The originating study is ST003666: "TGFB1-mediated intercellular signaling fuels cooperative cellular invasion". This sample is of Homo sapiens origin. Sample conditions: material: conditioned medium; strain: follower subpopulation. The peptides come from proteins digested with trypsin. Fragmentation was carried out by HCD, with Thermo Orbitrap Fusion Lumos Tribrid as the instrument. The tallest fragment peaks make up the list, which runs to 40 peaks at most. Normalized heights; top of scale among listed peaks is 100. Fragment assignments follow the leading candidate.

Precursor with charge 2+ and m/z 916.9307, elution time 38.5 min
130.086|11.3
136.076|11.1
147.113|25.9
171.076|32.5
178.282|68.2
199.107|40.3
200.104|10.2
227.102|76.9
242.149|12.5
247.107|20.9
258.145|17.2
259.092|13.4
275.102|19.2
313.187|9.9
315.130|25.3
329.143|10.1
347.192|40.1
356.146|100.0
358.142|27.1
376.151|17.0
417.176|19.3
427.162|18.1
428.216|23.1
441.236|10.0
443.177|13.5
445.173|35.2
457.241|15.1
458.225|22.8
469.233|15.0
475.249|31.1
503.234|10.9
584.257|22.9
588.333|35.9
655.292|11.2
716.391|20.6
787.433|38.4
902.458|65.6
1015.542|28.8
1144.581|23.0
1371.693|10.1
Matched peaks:
y(1) +K 147.11
y(3) +AE 347.19
y(4) +Q 475.25
y(5) +L 588.33
y(6) +Q 716.39
y(7) +A 787.43
y(8) +D 902.46
y(9) +I 1015.54
y(10) +E 1144.58
b(2) +(pyro)-QY 275.10
b(3) +T 376.15
y(1)-NH3 130.09
y(2)-H2O 258.15
y(4)-H2O 457.24
y(4)-NH3 458.23
b(3)-H2O 358.14
b(4)-H2O 445.17
a(2) 247.11
PE-CO internal 199.11
AQ internal 200.10
PE internal 227.10
QL internal 242.15
EE internal 259.09
AQL internal 313.19
DAQ internal 315.13
QAE internal 329.14
PEE internal 356.15
IDAQ internal 428.22
SPEE internal 443.18
PEEID internal 584.26
PEEIDA internal 655.29
imm Y 136.08
Best match: (pyro)-QYTSPEEIDAQLQAEK 0.99
Monoisotopic mass: 1831.8476 Da | Precursor mass error: -0.4 ppm | Cleavages seen: 11 of 15 | From protein: 28 kDa heat- and acid-stable phosphoprotein (PDAP1, Q13442) | Protein's organism: Homo sapiens | Residues the ladder does not order: Q1-Y2, S4-E6, A14-E15